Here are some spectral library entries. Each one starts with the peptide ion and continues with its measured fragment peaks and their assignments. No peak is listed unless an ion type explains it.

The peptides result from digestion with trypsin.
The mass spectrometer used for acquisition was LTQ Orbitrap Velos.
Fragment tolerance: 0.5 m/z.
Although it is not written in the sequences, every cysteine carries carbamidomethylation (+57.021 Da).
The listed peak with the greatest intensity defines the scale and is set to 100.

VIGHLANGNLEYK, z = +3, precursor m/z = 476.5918
	185.2   11 <a2>
	213.1   6 <b2>
	310.2   9 <y2>
	419.4   7 <y7²⁺>
	502.3   12 <b5-H2O or y9-H2O²⁺>
	552.4   7 <y4>
	560.0   9 <b11²⁺>
	608.4   100 <y11²⁺>
	665.1   26 <y12²⁺>
	723.4   4 <y6>
	837.4   4 <y7>
Chance of being right: 99%